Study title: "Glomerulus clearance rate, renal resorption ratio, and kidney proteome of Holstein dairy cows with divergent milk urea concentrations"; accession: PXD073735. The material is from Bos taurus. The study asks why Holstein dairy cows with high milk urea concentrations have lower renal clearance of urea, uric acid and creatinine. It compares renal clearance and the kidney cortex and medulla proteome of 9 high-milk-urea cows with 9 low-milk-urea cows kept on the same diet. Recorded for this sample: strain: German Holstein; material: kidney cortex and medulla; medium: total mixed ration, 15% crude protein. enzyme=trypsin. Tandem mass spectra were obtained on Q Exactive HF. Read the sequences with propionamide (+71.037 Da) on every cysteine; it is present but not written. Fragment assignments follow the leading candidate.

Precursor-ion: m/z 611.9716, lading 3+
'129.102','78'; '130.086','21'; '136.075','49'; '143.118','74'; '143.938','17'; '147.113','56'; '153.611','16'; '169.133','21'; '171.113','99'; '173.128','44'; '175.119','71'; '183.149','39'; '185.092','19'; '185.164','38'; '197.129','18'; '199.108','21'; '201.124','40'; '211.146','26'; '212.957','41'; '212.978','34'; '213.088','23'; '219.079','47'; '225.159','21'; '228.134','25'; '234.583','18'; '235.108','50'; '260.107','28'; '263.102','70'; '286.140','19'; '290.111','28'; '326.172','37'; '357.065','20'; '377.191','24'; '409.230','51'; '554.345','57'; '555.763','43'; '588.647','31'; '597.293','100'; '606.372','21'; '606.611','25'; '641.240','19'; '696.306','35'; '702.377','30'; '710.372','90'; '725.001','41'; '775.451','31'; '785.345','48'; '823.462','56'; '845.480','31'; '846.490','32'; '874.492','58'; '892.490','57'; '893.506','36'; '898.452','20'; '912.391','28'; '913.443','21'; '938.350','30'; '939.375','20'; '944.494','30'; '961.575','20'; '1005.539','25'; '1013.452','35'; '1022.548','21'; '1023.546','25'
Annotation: 175.119 y1; 409.230 y3; 597.293 y5; 710.372 y6; 823.462 y7; 219.079 b2; 696.306 b7; 136.075 immonium Y
Likeliest peptide: M[+15.9949]AAYSGVTDVIIGMPHR (prob. 99%)
Modified residues: oxidation on M1; Formula: C79H128N22O24S2; Calculated mass: 1832.8913 Da; Explained intensity: 21%; Bond coverage: 7 of 16; Protein match: 2-oxoadipate dehydrogenase complex component E1 (DHTKD1, A0A3Q1M6S6); Protein positions: 209-225; Protein's organism: Bos taurus